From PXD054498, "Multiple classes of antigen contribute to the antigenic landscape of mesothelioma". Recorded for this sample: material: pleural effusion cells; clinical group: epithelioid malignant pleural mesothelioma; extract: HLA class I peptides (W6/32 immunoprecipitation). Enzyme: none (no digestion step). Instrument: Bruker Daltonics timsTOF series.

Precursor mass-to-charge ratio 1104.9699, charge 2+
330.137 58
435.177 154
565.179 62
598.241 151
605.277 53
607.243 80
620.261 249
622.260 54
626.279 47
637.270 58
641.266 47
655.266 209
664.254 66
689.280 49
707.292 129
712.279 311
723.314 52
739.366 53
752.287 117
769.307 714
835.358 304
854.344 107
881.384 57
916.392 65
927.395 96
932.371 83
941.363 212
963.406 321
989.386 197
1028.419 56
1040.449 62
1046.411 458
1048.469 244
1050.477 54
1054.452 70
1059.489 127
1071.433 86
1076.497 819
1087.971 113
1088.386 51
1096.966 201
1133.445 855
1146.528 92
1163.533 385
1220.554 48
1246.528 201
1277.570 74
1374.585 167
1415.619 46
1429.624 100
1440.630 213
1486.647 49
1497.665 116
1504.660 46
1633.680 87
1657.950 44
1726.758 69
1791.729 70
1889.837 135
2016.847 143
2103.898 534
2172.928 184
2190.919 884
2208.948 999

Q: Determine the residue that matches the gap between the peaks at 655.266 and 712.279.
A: The two peaks differ by 57.013; this matches glycine (G), residue mass 57.021.

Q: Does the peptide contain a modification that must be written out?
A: None.

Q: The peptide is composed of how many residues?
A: 24 residues.

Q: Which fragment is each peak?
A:
y5 435.177
y6 598.241
y7 655.266
y8 712.279
y9 769.307
y10 932.371
y11 989.386
y12 1046.411
y13 1133.445
y14 1246.528
y15 1374.585
b7 620.261
b8 707.292
b9 835.358
b10 963.406
b11 1076.497
b12 1163.533
b13 1220.554
b14 1277.570
b15 1440.630
b16 1497.665
b22 2016.847
b23 2103.898
y7-18 637.270
y9-17 752.287
y12-18 1028.419
b8-18 689.280
b11-17 1059.489
b12-17 1146.528
p 2208.948
internal GGQS 330.137

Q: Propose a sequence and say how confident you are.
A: SSYGGPASQQLSGGYGGGYGGQSS (prob. 0.99)

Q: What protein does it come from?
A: Heterogeneous nuclear ribonucleoprotein H (HNRNPH1, P31943), residues 406 to 429 (other genes whose proteins hold it: 1).

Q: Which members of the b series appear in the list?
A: b7, b8, b9, b10, b11, b12, b13, b14, b15, b16, b22 and b23.

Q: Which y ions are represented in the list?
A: y5, y6, y7, y8, y9, y10, y11, y12, y13, y14 and y15.

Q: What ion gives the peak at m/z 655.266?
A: m/z 655.266 = y7; the last 7 residues (GYGGQSS), charge 1+.